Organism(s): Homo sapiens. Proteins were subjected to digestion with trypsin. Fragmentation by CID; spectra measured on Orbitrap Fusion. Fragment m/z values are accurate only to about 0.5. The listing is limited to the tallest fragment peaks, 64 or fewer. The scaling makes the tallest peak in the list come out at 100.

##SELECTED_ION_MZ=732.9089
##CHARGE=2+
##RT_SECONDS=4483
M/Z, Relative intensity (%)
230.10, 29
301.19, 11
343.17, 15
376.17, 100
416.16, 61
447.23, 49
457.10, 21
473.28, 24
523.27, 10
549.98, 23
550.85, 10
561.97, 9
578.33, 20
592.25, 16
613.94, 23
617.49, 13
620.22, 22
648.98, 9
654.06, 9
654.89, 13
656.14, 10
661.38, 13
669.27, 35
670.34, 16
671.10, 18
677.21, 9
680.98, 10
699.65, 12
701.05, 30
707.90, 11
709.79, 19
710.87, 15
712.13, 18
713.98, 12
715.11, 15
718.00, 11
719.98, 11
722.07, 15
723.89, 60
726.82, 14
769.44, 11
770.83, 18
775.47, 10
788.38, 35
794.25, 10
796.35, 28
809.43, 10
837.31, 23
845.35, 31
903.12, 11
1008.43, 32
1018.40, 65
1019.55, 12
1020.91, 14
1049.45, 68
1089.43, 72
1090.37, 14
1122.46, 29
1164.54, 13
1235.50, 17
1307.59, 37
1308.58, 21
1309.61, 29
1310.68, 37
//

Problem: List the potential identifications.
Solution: (+229.16)-LNPDFSDAK(+229.16)
Estimated probability: 0.99

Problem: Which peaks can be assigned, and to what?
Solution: 343.17 is b1+, 376.17 is y1+, 447.23 is y2+, 457.10 is b2+, 561.97 is y8++, 669.27 is b4+, 670.34 is b4+ iso1, 723.89 is precursor-H2O++, 796.35 is y5+, 1008.43 is y7+, 1018.40 is b7+, 1019.55 is b7+ iso1, 1089.43 is b8+, 1090.37 is b8+ iso1, 1122.46 is y8+